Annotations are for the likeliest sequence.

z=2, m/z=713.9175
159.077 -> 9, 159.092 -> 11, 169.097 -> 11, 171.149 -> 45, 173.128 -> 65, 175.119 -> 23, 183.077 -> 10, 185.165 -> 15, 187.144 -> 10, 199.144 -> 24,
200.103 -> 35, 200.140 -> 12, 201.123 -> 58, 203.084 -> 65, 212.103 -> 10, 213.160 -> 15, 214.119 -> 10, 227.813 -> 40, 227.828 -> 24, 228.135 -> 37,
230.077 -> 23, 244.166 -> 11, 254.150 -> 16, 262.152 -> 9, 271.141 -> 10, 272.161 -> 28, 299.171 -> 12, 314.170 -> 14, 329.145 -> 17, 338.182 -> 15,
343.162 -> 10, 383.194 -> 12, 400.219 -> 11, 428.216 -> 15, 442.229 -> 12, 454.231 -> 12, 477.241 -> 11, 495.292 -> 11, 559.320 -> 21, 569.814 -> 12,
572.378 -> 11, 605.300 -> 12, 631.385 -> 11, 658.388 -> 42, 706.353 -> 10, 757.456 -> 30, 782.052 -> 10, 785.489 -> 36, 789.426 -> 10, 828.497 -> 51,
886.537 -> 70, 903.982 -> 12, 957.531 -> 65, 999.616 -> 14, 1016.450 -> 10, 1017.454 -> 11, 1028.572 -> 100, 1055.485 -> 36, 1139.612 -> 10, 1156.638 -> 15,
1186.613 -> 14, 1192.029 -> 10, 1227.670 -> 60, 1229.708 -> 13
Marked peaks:
572.378: y(5)
785.489: y(8)
886.537: y(9)
999.616: y(10)
199.144: b(2)
314.170: b(3)
428.216: b(4)
171.149: a(2)
400.219: a(4)
Top hit: VVDNLTGGVAQLLK (probable, 90%)
PTMs: none; Explained intensity: 16%; Residues whose order the peaks leave open: G7-V9, A10-K14

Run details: Proteolysis was carried out with trypsin. Instrument | Orbitrap Exploris 240.